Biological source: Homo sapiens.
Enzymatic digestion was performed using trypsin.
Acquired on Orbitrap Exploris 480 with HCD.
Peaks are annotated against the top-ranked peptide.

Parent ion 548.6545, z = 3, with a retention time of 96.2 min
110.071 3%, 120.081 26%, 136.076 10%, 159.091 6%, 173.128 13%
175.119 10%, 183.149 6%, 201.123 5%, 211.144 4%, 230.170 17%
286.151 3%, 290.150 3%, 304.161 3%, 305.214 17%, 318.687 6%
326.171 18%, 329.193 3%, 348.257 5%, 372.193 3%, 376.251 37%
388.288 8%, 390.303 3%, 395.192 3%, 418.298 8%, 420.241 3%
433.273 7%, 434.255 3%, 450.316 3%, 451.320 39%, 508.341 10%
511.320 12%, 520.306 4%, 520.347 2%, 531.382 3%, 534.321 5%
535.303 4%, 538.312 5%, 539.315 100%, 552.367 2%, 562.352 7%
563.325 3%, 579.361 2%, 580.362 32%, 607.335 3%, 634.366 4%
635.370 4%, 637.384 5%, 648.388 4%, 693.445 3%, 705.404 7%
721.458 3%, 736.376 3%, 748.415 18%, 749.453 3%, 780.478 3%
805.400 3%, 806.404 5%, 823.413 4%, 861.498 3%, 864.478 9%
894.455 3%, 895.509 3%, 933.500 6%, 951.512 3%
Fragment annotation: 539.315 (b2) | 451.320 (y1) | 376.251 (b1) | 580.362 (y2) | 326.171 (internal PLD) | 305.214 (intact tag) | 173.128 (internal SL-28) | 511.320 (a2) | 136.076 (imm(Y)) | 864.478 (b5) | 562.352 (y2-18) | 933.500 (b6-18) | 183.149 (internal PL-28) | 201.123 (internal SL) | 348.257 (a1) | 211.144 (internal PL) | 951.512 (b6) | 749.453 (b4) | 693.445 (y3) | 780.478 (y4) | 721.458 (a4) | 895.509 (y5)
Call: (tmtpro)-AYPLDSLEK(tmtpro) (secure, 99%)
Modifications: a TMTpro tag on the N-terminus and a TMTpro tag on K9 | Molecular formula: C63[13C]14H124N12[15N]4O22 | Precursor mass error: -0.6 ppm | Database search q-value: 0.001 | Protein match: Rab GTPase-binding effector protein 2 (RABEP2, Q9H5N1) | Position in protein: 132-140 | Organism: Homo sapiens | Residues whose order the peaks leave open: P3-L4
Apparently also in the isolation window: (tmtpro)-AGSSESIAAFIQR [z=3] - 175.119 (y1) | 433.273 (b2) | 520.306 (b3) | 563.325 (y4) | 607.335 (b4) | 634.366 (y5) | 705.404 (y6) | 736.376 (b5) | 823.413 (b6)